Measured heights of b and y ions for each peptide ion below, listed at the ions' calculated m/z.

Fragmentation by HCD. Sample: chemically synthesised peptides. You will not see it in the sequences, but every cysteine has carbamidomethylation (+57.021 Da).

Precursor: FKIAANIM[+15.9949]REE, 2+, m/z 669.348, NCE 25
276.171 | 93 "b2"
389.255 | 47 "b3"
433.204 | 5 "y3"
460.292 | 18 "b4"
531.329 | 9 "b5"
531.766 | 5 "y9²⁺"
580.240 | 8 "y4"
595.814 | 43 "y10²⁺"
645.372 | 3 "b6"
693.324 | 8 "y5"
758.456 | 3 "b7"
807.367 | 14 "y6"
878.404 | 40 "y7"
905.491 | 3 "b8"
949.441 | 83 "y8"
1062.525 | 100 "y9"

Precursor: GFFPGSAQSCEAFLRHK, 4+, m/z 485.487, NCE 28
147.113 | 12 "y1"
205.097 | 29 "b2"
284.172 | 7 "y2"
350.716 | 4 "y5²⁺"
352.166 | 12 "b3"
383.194 | 4 "y9³⁺"
386.235 | 9 "y6²⁺"
440.273 | 11 "y3"
449.218 | 3 "b4"
450.756 | 7 "y7²⁺"
506.240 | 3 "b5"
529.928 | 100 "y14³⁺"
530.771 | 23 "y8²⁺"
553.357 | 16 "y4"
574.287 | 84 "y9²⁺"
578.951 | 19 "y15³⁺"
593.272 | 11 "b6"
638.317 | 28 "y10²⁺"
664.309 | 4 "b7"
673.835 | 12 "y11²⁺"
700.425 | 19 "y5"
717.351 | 13 "y12²⁺"
745.862 | 45 "y13²⁺"
771.462 | 18 "y6"
794.388 | 13 "y14²⁺"
900.505 | 14 "y7"
1060.536 | 1 "y8"
1147.568 | 2 "y9"

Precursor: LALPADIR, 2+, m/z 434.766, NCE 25
175.119 | 1 "y1"
185.128 | 44 "b2"
286.164 | 44 "y5²⁺"
288.203 | 26 "y2"
298.213 | 8 "b3"
342.706 | 22 "y6²⁺"
403.230 | 2 "y3"
474.267 | 5 "y4"
571.320 | 100 "y5"
684.404 | 17 "y6"
755.441 | 9 "y7"

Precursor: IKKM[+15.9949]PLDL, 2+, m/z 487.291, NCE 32
132.102 | 51 "y1"
242.186 | 23 "b2"
247.129 | 60 "y2"
307.688 | 5 "b5²⁺"
360.213 | 3 "y3"
364.230 | 17 "b6²⁺"
370.281 | 12 "b3"
421.744 | 62 "b7²⁺"
430.749 | 100 "y7²⁺"
457.266 | 72 "y4"
517.317 | 29 "b4"
604.301 | 16 "y5"
614.369 | 30 "b5"
727.453 | 20 "b6"
732.396 | 71 "y6"
842.480 | 20 "b7"
860.491 | 59 "y7"

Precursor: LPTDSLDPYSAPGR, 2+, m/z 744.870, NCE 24
211.144 | 9 "b2"
232.140 | 1 "y2"
312.192 | 6 "b3"
329.193 | 22 "y3"
400.230 | 9 "y4"
427.219 | 11 "b4"
487.262 | 8 "y5"
514.251 | 12 "b5"
627.335 | 11 "b6"
639.802 | 3 "y12²⁺"
650.326 | 3 "y6"
688.328 | 76 "y13²⁺"
742.362 | 59 "b7"
747.378 | 100 "y7"
862.405 | 35 "y8"
975.489 | 12 "y9"
1002.478 | 2 "b9"
1062.521 | 12 "y10"
1089.510 | 2 "b10"
1160.547 | 8 "b11"
1177.548 | 10 "y11"
1278.596 | 18 "y12"
1375.649 | 2 "y13"

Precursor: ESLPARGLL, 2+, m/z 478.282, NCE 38
132.102 | 8 "y1"
217.082 | 8 "b2"
313.703 | 19 "y6²⁺"
458.309 | 4 "y4"
529.346 | 18 "y5"
626.398 | 100 "y6"
739.482 | 6 "y7"
826.515 | 4 "y8"

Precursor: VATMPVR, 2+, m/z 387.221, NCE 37
171.113 | 40 "b2"
175.119 | 64 "y1"
272.160 | 9 "b3"
274.187 | 6 "y2"
371.240 | 100 "y3"
502.281 | 26 "y4"
603.328 | 71 "y5"
674.365 | 47 "y6"

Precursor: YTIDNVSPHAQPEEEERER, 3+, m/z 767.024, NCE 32
175.119 | 10 "y1"
265.118 | 29 "b2"
460.263 | 4 "y3"
493.229 | 5 "b4"
537.247 | 11 "y8²⁺"
589.305 | 6 "y4"
601.276 | 6 "y9²⁺"
607.272 | 2 "b5"
636.794 | 15 "y10²⁺"
705.324 | 17 "y11²⁺"
706.341 | 9 "b6"
718.348 | 3 "y5"
753.850 | 78 "y12²⁺"
797.366 | 100 "y13²⁺"
846.900 | 27 "y14²⁺"
847.390 | 23 "y6"
890.425 | 2 "b8"
903.922 | 47 "y15²⁺"
961.435 | 79 "y16²⁺"
1017.977 | 48 "y17²⁺"
1068.501 | 9 "y18²⁺"
1073.486 | 11 "y8"
1272.582 | 3 "y10"

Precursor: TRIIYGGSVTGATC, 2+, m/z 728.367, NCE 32
179.048 | 88 "y1"
258.156 | 5 "b2"
280.096 | 100 "y2"
351.133 | 5 "y3"
371.240 | 4 "b3"
408.155 | 5 "y4"
424.735 | 3 "b8²⁺"
484.324 | 18 "b4"
509.202 | 9 "y5"
524.793 | 7 "b10²⁺"
553.304 | 6 "b11²⁺"
588.822 | 2 "b12²⁺"
608.271 | 2 "y6"
639.346 | 5 "b13²⁺"
647.388 | 14 "b5"
704.409 | 5 "b6"
761.430 | 6 "b7"
848.462 | 20 "b8"
947.531 | 33 "b9"
972.409 | 2 "y10"
1048.579 | 24 "b10"
1105.600 | 22 "b11"
1176.637 | 46 "b12"
1277.685 | 15 "b13"

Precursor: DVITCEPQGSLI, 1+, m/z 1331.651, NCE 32
215.103 | 7 "b2"
328.187 | 12 "b3"
429.234 | 12 "b4"
517.298 | 3 "y5"
589.265 | 3 "b5"
614.351 | 100 "y6"
718.308 | 7 "b6"
743.393 | 3 "y7"
1000.440 | 1 "b9"
1087.472 | 2 "b10"

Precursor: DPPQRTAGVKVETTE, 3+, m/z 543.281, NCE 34
148.060 | 95 "y1"
213.087 | 37 "b2"
249.108 | 30 "y2"
297.653 | 1 "b5²⁺"
310.140 | 3 "b3"
350.156 | 5 "y3"
383.696 | 3 "b7²⁺"
412.206 | 2 "b8²⁺"
467.248 | 2 "y9²⁺"
479.198 | 3 "y4"
525.788 | 3 "b10²⁺"
575.322 | 10 "b11²⁺"
578.267 | 1 "y5"
594.299 | 1 "b5"
595.822 | 2 "y11²⁺"
639.844 | 1 "b12²⁺"
659.852 | 8 "y12²⁺"
690.367 | 11 "b13²⁺"
706.362 | 7 "y6"
708.378 | 100 "y13²⁺"
756.904 | 3 "y14²⁺"
862.452 | 4 "y8"
922.474 | 4 "b9"

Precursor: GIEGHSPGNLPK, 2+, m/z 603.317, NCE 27
147.113 | 5 "y1"
171.113 | 19 "b2"
244.166 | 100 "y2"
300.155 | 4 "b3"
357.177 | 3 "b4"
357.250 | 8 "y3"
425.233 | 22 "y8²⁺"
453.743 | 37 "y9²⁺"
481.738 | 4 "b10²⁺"
494.236 | 29 "b5"
518.265 | 63 "y10²⁺"
528.314 | 3 "y5"
530.265 | 4 "b11²⁺"
574.807 | 5 "y11²⁺"
581.268 | 41 "b6"
625.367 | 53 "y6"
712.399 | 49 "y7"
735.342 | 2 "b8"
906.479 | 17 "y9"
962.469 | 54 "b10"
1035.522 | 11 "y10"